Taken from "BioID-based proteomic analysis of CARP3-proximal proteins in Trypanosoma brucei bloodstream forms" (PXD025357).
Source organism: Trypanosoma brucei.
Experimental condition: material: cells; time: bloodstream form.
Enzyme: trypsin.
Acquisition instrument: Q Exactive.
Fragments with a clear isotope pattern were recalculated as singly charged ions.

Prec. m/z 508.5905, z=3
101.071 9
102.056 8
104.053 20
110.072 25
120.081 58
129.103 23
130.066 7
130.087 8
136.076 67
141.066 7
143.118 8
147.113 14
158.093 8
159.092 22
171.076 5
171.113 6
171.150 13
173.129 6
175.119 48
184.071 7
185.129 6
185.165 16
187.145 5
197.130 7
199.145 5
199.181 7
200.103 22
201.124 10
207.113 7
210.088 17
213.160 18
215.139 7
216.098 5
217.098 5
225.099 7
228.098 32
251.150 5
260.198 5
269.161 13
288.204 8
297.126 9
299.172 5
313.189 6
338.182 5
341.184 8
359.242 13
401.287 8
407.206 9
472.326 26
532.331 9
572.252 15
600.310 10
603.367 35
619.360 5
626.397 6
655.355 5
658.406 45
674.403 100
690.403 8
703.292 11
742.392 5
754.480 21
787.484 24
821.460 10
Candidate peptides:
- HSISM(+15.99)MYWLLAR (90%)
- HSISMM(+15.99)YWLLAR (5%)
The peaks do not settle the modification site.
Chemical formula: C69H106N18O17S2
Calculated mass: 1522.7425 Da
Cleavages seen: 8 of 11
Residues whose order the peaks leave open: H1-S2, S4-M5, L10-A11
Fragment matches (top candidate): 104.053 is imm M, 110.072 is imm H, 136.076 is imm Y, 158.093 is y1-NH3, 159.092 is imm W, 175.119 is y1, 225.099 is b2, 338.182 is b3, 359.242 is y3, 407.206 is b4-H2O, 472.326 is y4, 572.252 is b5, 658.406 is y5, 703.292 is b6